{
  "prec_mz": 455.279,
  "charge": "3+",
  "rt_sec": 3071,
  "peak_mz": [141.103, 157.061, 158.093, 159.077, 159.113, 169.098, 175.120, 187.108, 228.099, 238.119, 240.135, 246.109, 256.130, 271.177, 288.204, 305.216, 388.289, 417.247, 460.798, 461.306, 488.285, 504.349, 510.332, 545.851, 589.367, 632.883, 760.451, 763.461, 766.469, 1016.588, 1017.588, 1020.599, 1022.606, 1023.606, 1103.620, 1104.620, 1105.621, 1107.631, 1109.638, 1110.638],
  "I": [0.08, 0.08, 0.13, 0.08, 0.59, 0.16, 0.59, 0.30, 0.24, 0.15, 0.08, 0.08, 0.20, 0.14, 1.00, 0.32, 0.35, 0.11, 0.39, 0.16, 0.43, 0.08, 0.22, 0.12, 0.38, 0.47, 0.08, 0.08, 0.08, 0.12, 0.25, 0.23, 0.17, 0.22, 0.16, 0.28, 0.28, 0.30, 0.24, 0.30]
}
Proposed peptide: VSSAVK[+304.2071]AELR
Reliability: near certain, 99%
Mods: a TMTpro tag on K6
Chemical formula: C53[13C]7H107N15[15N]2O18
Monoisotopic mass: 1362.8156 Da
Intensity explained: 62%
Cleavages seen: 9 of 9
Protein match: Serine/threonine-protein phosphatase 2A 65 kDa regulatory subunit A alpha isoform (Ppp2r1a, Q76MZ3)
Protein positions: 158-167
Precursor neutral mass: 1362.815 Da
Peak annotations: 288.204 = y2 | 159.113 = a2 | 175.120 = y1 | 632.883 = y9++ | 488.285 = y4 | 460.798 = y5++ | 589.367 = y8++ | 305.216 = intact tag | 187.108 = b2 | 228.099 = internal-SSA-H2O | 510.332 = y6++ | 256.130 = b3-H2O | 169.098 = b2-H2O | 271.177 = y2-NH3 | 158.093 = y1-NH3 | 545.851 = y7++ | 417.247 = y3 | 159.077 = internal-SA | 246.109 = internal-SSA | 504.349 = internal-K[+304.2071]A

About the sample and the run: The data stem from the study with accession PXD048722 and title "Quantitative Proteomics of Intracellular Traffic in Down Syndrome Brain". The sample material stems from Mus musculus. Cortex synaptic (Triton-insoluble) fraction; urea/thiourea extraction, barocycler trypsin digestion, TMTpro 16plex labelling, high-pH reversed-phase fractionation with concatenation; nanoLC C18 on Orbitrap Eclipse with FAIMS (CV -45/-60/-75), HCD MS2. Recorded for this sample: strain: Ts65Dn x B6C3F1 offspring; material: cerebral cortex synaptic fraction; extract: Triton-insoluble synaptic fraction. Digested with trypsin.